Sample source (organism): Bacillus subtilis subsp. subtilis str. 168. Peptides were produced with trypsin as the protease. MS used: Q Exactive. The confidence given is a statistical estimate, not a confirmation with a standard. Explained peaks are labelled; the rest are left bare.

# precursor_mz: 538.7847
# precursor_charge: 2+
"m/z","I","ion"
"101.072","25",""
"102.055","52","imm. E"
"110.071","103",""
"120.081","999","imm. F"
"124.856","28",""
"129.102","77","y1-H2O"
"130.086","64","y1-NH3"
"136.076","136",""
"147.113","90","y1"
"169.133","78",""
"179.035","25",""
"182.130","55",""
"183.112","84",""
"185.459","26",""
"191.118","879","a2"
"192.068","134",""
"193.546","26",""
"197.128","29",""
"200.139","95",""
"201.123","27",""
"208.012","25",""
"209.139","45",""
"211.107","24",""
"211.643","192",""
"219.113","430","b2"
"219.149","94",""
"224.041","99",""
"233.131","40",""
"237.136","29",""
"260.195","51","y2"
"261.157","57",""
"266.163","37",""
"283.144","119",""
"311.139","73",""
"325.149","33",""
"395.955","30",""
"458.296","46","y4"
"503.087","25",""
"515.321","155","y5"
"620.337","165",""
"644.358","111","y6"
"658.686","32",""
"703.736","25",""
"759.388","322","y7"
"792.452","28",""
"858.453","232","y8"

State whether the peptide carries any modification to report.
None.

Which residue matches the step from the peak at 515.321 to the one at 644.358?
The gap comes to 129.037. The residue that fits is glutamate (E), residue mass 129.043.

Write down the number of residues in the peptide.
Length: 10 residues.

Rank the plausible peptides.
  AFVDEGPTLK [99%]

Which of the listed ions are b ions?
b2.

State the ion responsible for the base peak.
m/z 120.081 represents imm. F, namely the immonium ion of phenylalanine.

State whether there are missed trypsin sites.
No site was missed.